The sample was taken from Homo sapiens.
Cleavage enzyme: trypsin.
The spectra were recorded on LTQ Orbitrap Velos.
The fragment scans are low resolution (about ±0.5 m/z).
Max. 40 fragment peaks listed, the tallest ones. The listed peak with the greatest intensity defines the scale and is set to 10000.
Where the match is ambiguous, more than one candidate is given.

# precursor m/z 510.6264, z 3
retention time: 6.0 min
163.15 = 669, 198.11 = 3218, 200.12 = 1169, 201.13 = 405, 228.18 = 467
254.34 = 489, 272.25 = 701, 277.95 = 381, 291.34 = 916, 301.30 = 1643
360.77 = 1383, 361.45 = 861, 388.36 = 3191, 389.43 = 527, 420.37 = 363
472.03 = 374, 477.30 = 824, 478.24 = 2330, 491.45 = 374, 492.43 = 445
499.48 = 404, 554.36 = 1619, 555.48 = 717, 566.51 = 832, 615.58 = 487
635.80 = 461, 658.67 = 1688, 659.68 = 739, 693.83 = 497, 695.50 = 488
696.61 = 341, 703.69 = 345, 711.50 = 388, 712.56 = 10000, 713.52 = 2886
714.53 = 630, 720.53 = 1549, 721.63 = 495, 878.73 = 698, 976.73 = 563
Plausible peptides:
1. (itraq4)-RPRPS(ph)PARPK(itraq4), 0.99
Molecular formula: C58[13C]6H113N22[15N]2O17P | Bond coverage: 6 of 9 | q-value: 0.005 | Protein: La-related protein 1 (LARP1, Q6PKG0) | Position in protein: 563-572 | Organism: Homo sapiens
Labelled peaks: y1 = 291.34, y2 = 388.36, y5 = 712.56, y7 = 976.73, b1 = 301.30, b2(2+) = 200.12, b3 = 554.36, b3(2+) = 277.95, y5-17 = 695.50, y7-98 = 878.73, y9-98(2+) = 566.51, b5-98 = 720.53, b5-98(2+) = 360.77, p-98(3+) = 478.24, y2 13C = 389.43, b3 13C = 555.48, y5 13C = 713.52, b5-98 13C = 721.63